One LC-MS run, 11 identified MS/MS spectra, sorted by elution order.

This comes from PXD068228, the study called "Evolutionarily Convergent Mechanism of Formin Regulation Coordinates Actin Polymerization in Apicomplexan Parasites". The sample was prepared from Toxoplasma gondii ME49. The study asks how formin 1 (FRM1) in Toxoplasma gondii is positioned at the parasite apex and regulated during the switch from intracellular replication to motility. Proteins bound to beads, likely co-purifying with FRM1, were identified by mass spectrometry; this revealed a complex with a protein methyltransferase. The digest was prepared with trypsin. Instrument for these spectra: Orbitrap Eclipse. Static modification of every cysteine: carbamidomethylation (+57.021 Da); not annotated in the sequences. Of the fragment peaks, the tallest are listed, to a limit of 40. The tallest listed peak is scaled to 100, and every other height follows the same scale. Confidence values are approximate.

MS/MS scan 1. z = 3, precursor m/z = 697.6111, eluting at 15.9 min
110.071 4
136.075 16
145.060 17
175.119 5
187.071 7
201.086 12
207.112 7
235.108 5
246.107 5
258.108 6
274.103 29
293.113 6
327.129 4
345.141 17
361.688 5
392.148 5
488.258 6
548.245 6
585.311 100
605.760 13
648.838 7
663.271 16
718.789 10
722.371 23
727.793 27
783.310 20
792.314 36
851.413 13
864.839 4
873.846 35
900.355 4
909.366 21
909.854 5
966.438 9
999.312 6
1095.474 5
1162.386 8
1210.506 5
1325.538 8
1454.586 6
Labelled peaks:
  585.311 y5
  792.314 y13^2+
  873.846 y14^2+
  274.103 b3
  727.793 y12^2+
  722.371 y6
  909.366 y15^2+
  783.310 y13-H2O^2+
  145.060 b2
  345.141 b4
  663.271 y11^2+
  136.075 immonium Y
  605.760 y10^2+
  851.413 y7
  201.086 internal EA
  718.789 y12-H2O^2+
  966.438 y8
  1325.538 y11
  187.071 internal GE
  207.112 internal AY-CO
  548.245 y9^2+
  1454.586 y12
  488.258 y4
  258.108 internal GEA
  293.113 internal YE
  361.688 y6^2+
  175.119 y1
  246.107 a3
  1095.474 y9
  235.108 internal AY
  1210.506 y10
  900.355 y15-H2O^2+
  327.129 b4-H2O
  864.839 y14-H2O^2+
  110.071 immonium H
Peptide call: SGEAYEEDDEDEHPGQQR, secure, 99%
Order not shown by the fragments: S1-G2, G15-Q17

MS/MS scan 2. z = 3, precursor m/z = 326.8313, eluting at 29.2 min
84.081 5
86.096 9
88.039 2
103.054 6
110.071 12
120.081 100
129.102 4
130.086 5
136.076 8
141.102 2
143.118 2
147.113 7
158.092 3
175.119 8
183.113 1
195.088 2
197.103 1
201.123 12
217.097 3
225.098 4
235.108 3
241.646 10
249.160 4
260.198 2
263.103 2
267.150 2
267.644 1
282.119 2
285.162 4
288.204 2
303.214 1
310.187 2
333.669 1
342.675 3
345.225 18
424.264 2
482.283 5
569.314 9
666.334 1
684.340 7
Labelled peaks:
  120.081 immonium F
  345.225 y3
  110.071 immonium H
  241.646 y4^2+
  86.096 immonium L/I
  569.314 y5
  175.119 y1
  684.340 y6
  482.283 y4
  225.098 internal SH
  285.162 y5^2+
  235.108 internal FD-CO
  342.675 y6^2+
  158.092 y1-NH3
  263.103 internal FD
  288.204 y2
  88.039 immonium D
  195.088 internal HG
  267.150 a2
  282.119 internal SHG
  197.103 internal SH-CO
  333.669 y6-H2O^2+
  666.334 y6-H2O
Peptide call: FFDSHGIR, secure, 99%
Order not shown by the fragments: none

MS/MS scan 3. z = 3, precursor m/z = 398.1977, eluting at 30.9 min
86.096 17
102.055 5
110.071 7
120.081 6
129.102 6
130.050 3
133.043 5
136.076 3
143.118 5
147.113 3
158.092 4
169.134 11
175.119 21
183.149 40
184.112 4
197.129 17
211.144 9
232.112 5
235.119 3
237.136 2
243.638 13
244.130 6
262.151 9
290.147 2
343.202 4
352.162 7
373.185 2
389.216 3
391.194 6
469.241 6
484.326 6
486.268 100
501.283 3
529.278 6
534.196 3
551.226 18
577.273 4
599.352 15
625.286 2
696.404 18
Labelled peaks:
  175.119 y1
  551.226 y4
  86.096 immonium L/I
  262.151 y2
  391.194 y3
  529.278 b4
  244.130 b2
  133.043 immonium C(cam)
  102.055 immonium E
  158.092 y1-NH3
  501.283 a4
  534.196 y4-NH3
  373.185 y3-H2O
Peptide call: KDWVLCESR, secure, 99%
Order not shown by the fragments: K1-D2, W3-V4

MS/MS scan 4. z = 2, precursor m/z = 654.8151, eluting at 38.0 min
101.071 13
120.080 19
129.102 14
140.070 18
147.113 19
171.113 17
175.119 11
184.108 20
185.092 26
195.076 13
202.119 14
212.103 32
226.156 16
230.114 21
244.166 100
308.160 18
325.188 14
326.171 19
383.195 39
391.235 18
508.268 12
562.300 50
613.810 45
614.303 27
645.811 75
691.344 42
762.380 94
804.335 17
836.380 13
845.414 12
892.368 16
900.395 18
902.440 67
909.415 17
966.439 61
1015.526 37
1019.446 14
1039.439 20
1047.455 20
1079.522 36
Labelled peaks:
  244.166 y2
  762.380 y7
  645.811 prec-H2O^2+
  902.440 y9-CH4SO
  966.439 y9
  562.300 y5
  691.344 y6
  383.195 b4-NH3
  1015.526 y10-CH4SO
  1079.522 y10
  212.103 b2-H2O
  230.114 b2
  1047.455 b10-H2O
  147.113 y1
  326.171 b3-NH3
  120.080 immonium F
  391.235 y3
  900.395 b9-H2O
  171.113 internal LG
  909.415 y8
  226.156 y2-H2O
  129.102 y1-H2O
  325.188 b3-H2O
  202.119 a2
  101.071 a1
  845.414 y8-CH4SO
Peptide call: QTLGM(+15.99)AEGNFPK, secure, 99%
Order not shown by the fragments: Q1-T2, G8-N9

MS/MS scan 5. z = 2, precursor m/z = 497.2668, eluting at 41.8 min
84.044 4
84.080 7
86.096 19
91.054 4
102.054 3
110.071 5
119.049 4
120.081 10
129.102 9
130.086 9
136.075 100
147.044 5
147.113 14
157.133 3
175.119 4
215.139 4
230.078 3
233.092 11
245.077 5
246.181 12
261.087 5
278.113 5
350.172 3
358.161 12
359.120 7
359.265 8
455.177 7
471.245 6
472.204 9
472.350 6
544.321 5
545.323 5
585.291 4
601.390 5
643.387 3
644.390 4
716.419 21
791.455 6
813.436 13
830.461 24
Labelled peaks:
  136.075 immonium Y
  830.461 y7
  716.419 y6
  86.096 immonium L/I
  147.113 y1
  813.436 y7-NH3
  246.181 y2
  358.161 internal DEL
  130.086 y1-NH3
  129.102 y1-H2O
  472.204 internal NDEL
  359.265 y3
  84.080 immonium K-NH3
  359.120 internal NDE
  472.350 y4
  471.245 internal DELL
  601.390 y5
  278.113 b2
  245.077 internal DE
  261.087 b2-NH3
  84.044 immonium E-H2O
  230.078 internal ND
  102.054 immonium E
Peptide call: YNDELLVK, secure, 99%
Order not shown by the fragments: none

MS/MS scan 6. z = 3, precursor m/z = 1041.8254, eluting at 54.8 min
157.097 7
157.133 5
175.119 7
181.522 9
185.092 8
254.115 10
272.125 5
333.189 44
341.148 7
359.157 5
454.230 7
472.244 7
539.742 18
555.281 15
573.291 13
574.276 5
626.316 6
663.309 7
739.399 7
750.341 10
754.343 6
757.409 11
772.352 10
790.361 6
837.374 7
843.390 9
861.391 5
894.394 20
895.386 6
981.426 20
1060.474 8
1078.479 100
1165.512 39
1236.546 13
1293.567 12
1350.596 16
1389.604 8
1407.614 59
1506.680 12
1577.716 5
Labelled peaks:
  1078.479 y11
  1407.614 y16
  333.189 y3
  1165.512 y12
  981.426 y10
  894.394 y9
  539.742 y11^2+
  1350.596 y15
  573.291 internal PSSSLT
  1236.546 y13
  1293.567 y14
  1506.680 y17
  757.409 b8
  750.341 y7
  254.115 internal PSS-H2O
  185.092 internal PS
  1060.474 y11-H2O
  1389.604 y16-H2O
  175.119 y1
  663.309 y6
  739.399 b8-H2O
  472.244 internal PSSSL
  157.097 internal VG
  837.374 y8
  1577.716 y18
  272.125 internal PSS
  157.133 a2
  359.157 internal PSSS
Peptide call: ALPSSSLTPTSTSGTGTAVGGGASPSGSSTNDGTR, probable, 90%
Order not shown by the fragments: A1-T8, P9-T17, T30-D32, G33-T34

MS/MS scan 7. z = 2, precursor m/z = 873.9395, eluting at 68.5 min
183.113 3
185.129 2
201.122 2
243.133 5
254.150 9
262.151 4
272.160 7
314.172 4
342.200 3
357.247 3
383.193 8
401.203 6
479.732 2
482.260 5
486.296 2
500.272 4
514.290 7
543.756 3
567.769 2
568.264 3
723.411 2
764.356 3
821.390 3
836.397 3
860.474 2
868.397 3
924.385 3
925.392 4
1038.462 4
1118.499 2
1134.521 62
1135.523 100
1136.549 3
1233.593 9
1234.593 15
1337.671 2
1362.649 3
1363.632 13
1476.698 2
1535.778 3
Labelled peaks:
  1134.521 y10
  254.150 b3-H2O
  1233.593 y11
  272.160 b3
  514.290 b5
  401.203 internal SALE
  314.172 internal ALE
  262.151 y2
  925.392 y8 13C
  924.385 y8
  764.356 y7
  1362.649 y12
  183.113 b2-H2O
  486.296 a5
  201.122 b2
  567.769 y10^2+
Peptide call: LSALEVPLCSSQAESR, secure, 99%
Order not shown by the fragments: L1-S2, P7-L8, S10-E14, S15-R16

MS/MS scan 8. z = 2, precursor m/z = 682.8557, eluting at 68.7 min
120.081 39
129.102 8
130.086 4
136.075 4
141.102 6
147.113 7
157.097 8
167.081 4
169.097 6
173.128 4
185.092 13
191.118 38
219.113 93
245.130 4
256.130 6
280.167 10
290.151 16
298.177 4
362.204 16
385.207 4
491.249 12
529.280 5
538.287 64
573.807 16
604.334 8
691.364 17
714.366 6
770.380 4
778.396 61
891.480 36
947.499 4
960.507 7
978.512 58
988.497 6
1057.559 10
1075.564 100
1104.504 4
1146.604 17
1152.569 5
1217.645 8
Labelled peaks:
  1075.564 y10
  219.113 b2
  538.287 y10^2+
  778.396 y7
  978.512 y9
  120.081 immonium F
  191.118 a2
  891.480 y8
  691.364 y6
  1146.604 y11
  290.151 b3
  573.807 y11^2+
  362.204 y3
  185.092 internal PS
  491.249 y4
  280.167 internal PSL-H2O
  1057.559 y10-H2O
  157.097 internal PS-CO
  129.102 y1-H2O
  1217.645 y12
  604.334 y5
  147.113 y1
  960.507 y9-H2O
  169.097 internal AP
  141.102 internal AP-CO
  256.130 internal APS
  529.280 y10-H2O^2+
  298.177 internal PSL
  167.081 internal PS-H2O
  130.086 y1-NH3
  385.207 internal PSLS
Peptide call: FAAPSLSSLESQK, secure, 99%
Order not shown by the fragments: S11-Q12

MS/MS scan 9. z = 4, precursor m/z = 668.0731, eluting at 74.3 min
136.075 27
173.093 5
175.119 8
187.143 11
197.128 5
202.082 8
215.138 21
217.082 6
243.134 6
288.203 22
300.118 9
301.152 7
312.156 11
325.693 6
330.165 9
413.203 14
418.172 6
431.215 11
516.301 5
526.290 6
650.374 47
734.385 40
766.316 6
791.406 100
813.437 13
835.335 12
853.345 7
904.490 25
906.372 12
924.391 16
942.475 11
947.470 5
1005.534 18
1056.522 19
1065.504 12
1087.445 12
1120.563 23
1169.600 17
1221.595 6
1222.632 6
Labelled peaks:
  650.374 y6
  136.075 immonium Y
  288.203 y2
  1056.522 y9
  1169.600 y10
  924.391 b9
  813.437 y7
  906.372 b9-H2O
  835.335 b8-H2O
  1087.445 b10
  942.475 y8
  175.119 y1
  853.345 b8
  301.152 internal SNV
  325.693 y6^2+
  418.172 b8-H2O^2+
  766.316 b7
Peptide call: AVHNDDNSAYLSNVLNEYPGAHIR, probable, 90%
Order not shown by the fragments: A1-N7, L11-V14, P19-H22
Probable co-eluting peptide: LTDTLGPSFDIR/2 at m/z 667.85, with b2 215.138, b3 330.165, b4 431.215, y6 734.385, y7 791.406, y8 904.490, y9 1005.534, y10 1120.563

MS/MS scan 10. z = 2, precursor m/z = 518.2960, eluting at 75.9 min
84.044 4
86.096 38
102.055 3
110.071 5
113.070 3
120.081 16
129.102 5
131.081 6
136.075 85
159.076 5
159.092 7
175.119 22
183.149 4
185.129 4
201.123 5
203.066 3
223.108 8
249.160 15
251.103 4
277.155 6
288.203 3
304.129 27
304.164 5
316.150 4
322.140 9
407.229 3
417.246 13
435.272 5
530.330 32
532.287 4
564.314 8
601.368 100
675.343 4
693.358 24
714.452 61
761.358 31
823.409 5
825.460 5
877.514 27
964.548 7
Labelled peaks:
  601.368 y5
  136.075 immonium Y
  714.452 y6
  86.096 immonium L/I
  530.330 y4
  304.129 b3-H2O
  877.514 y7
  175.119 y1
  249.160 internal YL-CO
  417.246 y3
  322.140 b3
  223.108 internal SY-CO
  964.548 y8
  131.081 a2
  277.155 internal YL
  159.076 b2
  304.164 y2
  185.129 internal LA
  84.044 immonium E-H2O
  251.103 internal SY
  102.055 immonium E
Peptide call: ASYLALLER, secure, 99%
Order not shown by the fragments: none
Probable co-eluting peptide: VRFENDVEEFLR/3 at m/z 518.26, with y2 288.203, y3 435.272, b4 532.287, y4 564.314, y5 693.358, b6 761.358

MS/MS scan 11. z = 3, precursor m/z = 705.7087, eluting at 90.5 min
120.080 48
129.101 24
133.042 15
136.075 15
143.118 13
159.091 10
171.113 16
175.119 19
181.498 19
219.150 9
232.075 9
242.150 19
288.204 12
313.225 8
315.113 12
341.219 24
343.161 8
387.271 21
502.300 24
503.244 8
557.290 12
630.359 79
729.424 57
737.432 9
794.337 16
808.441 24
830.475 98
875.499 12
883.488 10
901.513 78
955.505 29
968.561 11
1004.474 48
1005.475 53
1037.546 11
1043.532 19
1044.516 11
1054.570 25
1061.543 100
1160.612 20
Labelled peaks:
  1061.543 y9
  830.475 y7
  630.359 y5
  901.513 y8
  729.424 y6
  120.080 immonium F
  955.505 b7
  1054.570 b8
  808.441 b6
  502.300 y4
  387.271 y3
  1160.612 y10
  175.119 y1
  1043.532 y9-H2O
  136.075 immonium Y
  133.042 immonium C(cam)
  288.204 y2
  1044.516 y9-NH3
  1037.546 b8-NH3
  232.075 internal CA
  343.161 internal VQD
Peptide call: LKQQYFFVCATVQDVLR, secure, 99%
Order not shown by the fragments: L1-F6
Probable co-eluting peptide: AVAVVPSASTLIPIGEQMDSK/3 at m/z 705.04, with b2 171.113, b3 242.150, b4 341.219, y7 794.337, b10 883.488, y9 1004.474